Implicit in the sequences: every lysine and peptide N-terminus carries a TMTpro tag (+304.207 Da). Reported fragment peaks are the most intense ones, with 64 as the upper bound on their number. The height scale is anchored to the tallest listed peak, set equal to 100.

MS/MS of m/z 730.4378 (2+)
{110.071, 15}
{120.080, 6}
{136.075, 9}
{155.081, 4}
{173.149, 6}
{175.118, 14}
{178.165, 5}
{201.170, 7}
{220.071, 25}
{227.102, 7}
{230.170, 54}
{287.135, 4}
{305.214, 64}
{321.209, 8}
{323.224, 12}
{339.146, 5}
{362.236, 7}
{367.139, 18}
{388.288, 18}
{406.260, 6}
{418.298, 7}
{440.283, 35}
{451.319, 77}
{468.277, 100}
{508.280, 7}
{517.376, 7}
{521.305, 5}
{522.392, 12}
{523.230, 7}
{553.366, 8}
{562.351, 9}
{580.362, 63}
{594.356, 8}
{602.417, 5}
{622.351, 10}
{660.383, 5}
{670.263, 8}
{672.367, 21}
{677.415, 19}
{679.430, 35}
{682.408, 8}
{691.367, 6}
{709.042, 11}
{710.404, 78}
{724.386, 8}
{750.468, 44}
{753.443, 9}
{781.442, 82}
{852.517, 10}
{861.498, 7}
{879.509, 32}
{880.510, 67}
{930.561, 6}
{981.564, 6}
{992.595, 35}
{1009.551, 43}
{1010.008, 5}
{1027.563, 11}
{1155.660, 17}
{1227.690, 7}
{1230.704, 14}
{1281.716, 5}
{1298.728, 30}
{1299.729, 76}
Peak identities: y1 (451.319), y2 (580.362), y3 (679.430), y4 (750.468), y5 (879.509), y6 (992.595), b1 (468.277), b3 (710.404), b4 (781.442), b5 (880.510), b6 (1009.551), y2-H2O (562.351), y5-H2O (861.498), a1 (440.283), a2 (553.366), a3 (682.408), a4 (753.443), a5 (852.517), Imm-Y (136.075), cleaved tag (305.214)
Sequences that fit:
  YLEAVEK, probability 0.99
PTMs: only the fixed ones; Molecular formula: C55[13C]14H112N10[15N]4O19; Monoisotopic mass: 1458.8579 Da; Cleavages seen: 6 of 6; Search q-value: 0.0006; Protein match: RNA-binding protein Ro60 (RO60, O08848); Species: Mus musculus; Observed mass: 1458.861 Da; Residues whose order the peaks leave open: none

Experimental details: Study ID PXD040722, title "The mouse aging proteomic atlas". The sample originates from Mus musculus. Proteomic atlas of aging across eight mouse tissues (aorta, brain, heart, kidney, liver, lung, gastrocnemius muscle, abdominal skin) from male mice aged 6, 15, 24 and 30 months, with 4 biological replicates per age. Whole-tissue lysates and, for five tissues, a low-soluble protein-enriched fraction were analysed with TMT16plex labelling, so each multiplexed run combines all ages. Experimental condition: strain: C57BL/6J; genotype: wild type; mixed in run: ages 6, 15, 24 and 30 months. For digestion, trypsin was used. Measured on Orbitrap Fusion Lumos.